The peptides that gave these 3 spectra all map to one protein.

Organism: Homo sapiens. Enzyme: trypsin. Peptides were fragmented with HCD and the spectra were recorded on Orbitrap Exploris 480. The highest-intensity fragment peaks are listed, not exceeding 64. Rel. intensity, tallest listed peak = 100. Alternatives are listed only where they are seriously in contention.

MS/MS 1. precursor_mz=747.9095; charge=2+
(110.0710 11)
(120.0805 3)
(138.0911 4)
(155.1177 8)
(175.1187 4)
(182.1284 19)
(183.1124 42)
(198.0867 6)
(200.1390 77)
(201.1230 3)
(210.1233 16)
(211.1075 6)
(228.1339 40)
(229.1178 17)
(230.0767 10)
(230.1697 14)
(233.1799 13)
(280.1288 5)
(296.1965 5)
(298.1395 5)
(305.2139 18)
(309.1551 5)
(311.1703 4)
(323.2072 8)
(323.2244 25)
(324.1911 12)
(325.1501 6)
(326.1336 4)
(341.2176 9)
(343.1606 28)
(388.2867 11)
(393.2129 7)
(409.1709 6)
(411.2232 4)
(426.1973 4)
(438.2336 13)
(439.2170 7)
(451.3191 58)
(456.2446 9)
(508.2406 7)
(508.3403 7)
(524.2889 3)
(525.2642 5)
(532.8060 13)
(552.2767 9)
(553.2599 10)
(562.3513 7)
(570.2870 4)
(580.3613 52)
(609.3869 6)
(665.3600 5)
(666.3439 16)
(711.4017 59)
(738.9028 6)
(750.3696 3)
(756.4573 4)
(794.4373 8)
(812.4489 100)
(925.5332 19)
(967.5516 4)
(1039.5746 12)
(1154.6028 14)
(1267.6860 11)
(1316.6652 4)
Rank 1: QVLDNLTMEK(tmtpro)
Match confidence: high
Assignments: 451.3191 (y1+), 580.3613 (y2+), 711.4017 (y3+), 812.4489 (y4+), 925.5332 (y5+), 1039.5746 (y6+), 1154.6028 (y7+), 1267.6860 (y8+), 228.1339 (b2+), 341.2176 (b3+), 456.2446 (b4+), 570.2870 (b5+), 562.3513 (y2-H2O+), 794.4373 (y4-H2O+), 210.1233 (b2-H2O+), 211.1075 (b2-NH3+), 323.2072 (b3-H2O+), 324.1911 (b3-NH3+), 438.2336 (b4-H2O+), 439.2170 (b4-NH3+), 552.2767 (b5-H2O+), 553.2599 (b5-NH3+), 665.3600 (b6-H2O+), 666.3439 (b6-NH3+), 200.1390 (a2+), 738.9028 (parent-H2O++), 201.1230 (int(LD-CO)), 229.1178 (int(LD)), 230.0767 (int(DN)), 343.1606 (int(LDN)), 305.2139 (tag ion)

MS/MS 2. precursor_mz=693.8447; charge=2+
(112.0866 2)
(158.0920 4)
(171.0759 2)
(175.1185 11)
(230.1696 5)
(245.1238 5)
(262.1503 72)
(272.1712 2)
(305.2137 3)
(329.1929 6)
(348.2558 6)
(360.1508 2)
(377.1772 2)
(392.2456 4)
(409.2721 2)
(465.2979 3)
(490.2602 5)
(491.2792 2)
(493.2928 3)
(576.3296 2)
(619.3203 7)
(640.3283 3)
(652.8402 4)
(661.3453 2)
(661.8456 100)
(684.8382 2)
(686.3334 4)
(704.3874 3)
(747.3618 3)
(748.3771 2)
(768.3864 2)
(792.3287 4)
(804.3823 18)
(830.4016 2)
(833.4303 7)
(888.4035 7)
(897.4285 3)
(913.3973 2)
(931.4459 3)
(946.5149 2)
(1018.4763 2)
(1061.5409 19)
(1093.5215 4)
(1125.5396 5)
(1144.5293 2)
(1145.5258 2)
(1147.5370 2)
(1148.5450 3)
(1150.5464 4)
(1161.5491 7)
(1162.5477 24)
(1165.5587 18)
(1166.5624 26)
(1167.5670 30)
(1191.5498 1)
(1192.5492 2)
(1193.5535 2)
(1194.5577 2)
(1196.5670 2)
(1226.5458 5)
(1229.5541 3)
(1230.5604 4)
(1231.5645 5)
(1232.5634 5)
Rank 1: (tmtpro)-STM(ox)QELN(deam)SR
Match confidence: high
Assignments: 175.1185 (y1+), 262.1503 (y2+), 377.1772 (y3+), 490.2602 (y4+), 747.3618 (y6+), 392.2456 (b1+), 493.2928 (b2+), 640.3283 (b3+), 768.3864 (b4+), 897.4285 (b5+), 1125.5396 (b7+), 158.0920 (y1-NH3+), 245.1238 (y2-NH3+), 360.1508 (y3-NH3+), 830.4016 (y7-CH4SO+), 931.4459 (y8-CH4SO+), 576.3296 (b3-CH4SO+), 704.3874 (b4-CH4SO+), 833.4303 (b5-CH4SO+), 946.5149 (b6-CH4SO+), 1061.5409 (b7-CH4SO+), 1194.5577 (b8-H2O+), 465.2979 (a2+), 661.8456 (parent-CH4SO++), 684.8382 (parent-H2O++), 112.0866 (imm R-NH3), 305.2137 (tag ion)

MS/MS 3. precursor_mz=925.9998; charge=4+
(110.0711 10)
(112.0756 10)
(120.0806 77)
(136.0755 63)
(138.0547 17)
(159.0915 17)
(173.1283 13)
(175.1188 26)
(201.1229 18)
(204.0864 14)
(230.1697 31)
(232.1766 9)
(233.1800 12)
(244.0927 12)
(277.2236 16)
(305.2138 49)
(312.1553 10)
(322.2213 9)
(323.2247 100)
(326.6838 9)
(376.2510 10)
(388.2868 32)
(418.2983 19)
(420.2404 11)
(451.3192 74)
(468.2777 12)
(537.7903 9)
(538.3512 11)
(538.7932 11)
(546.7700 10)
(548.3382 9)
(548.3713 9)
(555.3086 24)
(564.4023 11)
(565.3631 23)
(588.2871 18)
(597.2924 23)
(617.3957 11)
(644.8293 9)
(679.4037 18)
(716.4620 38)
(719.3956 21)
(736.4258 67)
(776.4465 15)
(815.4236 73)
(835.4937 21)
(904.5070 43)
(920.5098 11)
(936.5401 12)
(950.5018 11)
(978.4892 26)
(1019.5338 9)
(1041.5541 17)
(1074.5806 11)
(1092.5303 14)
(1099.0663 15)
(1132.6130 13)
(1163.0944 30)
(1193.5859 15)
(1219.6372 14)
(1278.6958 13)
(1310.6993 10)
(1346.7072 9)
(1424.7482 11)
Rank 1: (tmtpro)-YSPYYNTIDDLK(tmtpro)DQIVDLTVGNNK(tmtpro)
Match confidence: high
Assignments: 451.3192 (y1+), 565.3631 (y2+), 679.4037 (y3+), 736.4258 (y4+), 835.4937 (y5+), 936.5401 (y6+), 468.2777 (b1+), 555.3086 (b2+), 815.4236 (b4+), 978.4892 (b5+), 1092.5303 (b6+), 1193.5859 (b7+), 1041.5541 (b12++), 1099.0663 (b13++), 1163.0944 (b14++), 1219.6372 (b15++), 548.3382 (y2-NH3+), 719.3956 (y4-NH3+), 1424.7482 (b19-H2O++), 173.1283 (int(TV-CO)), 201.1229 (int(TV)), 244.0927 (int(DQ)), 776.4465 (int(DDLK(tmtpro))), 136.0755 (imm Y), 305.2138 (tag ion)

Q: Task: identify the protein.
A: Keratin, type I cytoskeletal 9 (KRT9, P35527).

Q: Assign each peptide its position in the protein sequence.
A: STMQELNSR (155-163), YSPYYNTIDDLKDQIVDLTVGNNK (201-224), QVLDNLTMEK (262-271).

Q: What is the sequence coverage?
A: 43 of 623 amino acid residues (7%).